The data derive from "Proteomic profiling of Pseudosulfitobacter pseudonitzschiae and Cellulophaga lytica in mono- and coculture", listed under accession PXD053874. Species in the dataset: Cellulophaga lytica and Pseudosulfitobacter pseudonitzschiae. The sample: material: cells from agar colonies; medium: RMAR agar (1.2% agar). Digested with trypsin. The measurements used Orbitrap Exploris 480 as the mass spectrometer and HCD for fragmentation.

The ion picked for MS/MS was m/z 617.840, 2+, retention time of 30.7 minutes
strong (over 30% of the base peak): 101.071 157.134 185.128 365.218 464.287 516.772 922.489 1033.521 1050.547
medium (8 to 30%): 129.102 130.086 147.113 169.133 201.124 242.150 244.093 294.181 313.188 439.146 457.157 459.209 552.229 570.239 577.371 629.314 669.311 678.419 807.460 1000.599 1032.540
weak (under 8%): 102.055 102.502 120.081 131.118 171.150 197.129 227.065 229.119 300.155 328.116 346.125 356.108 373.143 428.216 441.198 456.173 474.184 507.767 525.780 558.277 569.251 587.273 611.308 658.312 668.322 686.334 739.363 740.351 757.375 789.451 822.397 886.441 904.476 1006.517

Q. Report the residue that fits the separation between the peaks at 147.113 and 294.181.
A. Here the gap is 147.068, a match for phenylalanine (F) with its residue mass of 147.068.

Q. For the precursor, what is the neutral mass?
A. 1233.665 Da, obtained as 2 × (m/z − 1.00728).

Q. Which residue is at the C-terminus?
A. Lysine (K)

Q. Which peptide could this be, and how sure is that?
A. ALQDETLVAFK
Confidence in the match: 0.99
Next best: -

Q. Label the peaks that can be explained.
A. 101.071 -> Q immonium | 102.055 -> E immonium | 120.081 -> F immonium | 129.102 -> y(1)-H2O | 130.086 -> y(1)-NH3 | 147.113 -> y(1) | 157.134 -> a(2) | 185.128 -> b(2) | 242.150 -> internal LQ | 244.093 -> internal QD | 294.181 -> y(2) | 313.188 -> b(3) | 328.116 -> internal DET-H2O | 346.125 -> internal DET | 365.218 -> y(3) | 428.216 -> b(4) | 459.209 -> internal DETL | 464.287 -> y(4) | 474.184 -> internal QDET | 516.772 -> y(9)-H2O++ | 525.780 -> y(9)++ | 577.371 -> y(5) | 678.419 -> y(6) | 789.451 -> y(7)-H2O | 807.460 -> y(7) | 904.476 -> y(8)-H2O | 922.489 -> y(8) | 1032.540 -> y(9)-H2O | 1033.521 -> y(9)-NH3 | 1050.547 -> y(9)

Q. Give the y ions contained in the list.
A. y1, y2, y3, y4, y5, y6, y7, y8 and y9.

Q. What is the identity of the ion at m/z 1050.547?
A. Assignment for m/z 1050.547: y(9), i.e. the last 9 residues (QDETLVAFK), charge 1+.

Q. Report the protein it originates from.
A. Sulfite oxidase (Celly_3002, F0RCT7, Cellulophaga lytica), residues 207 to 217.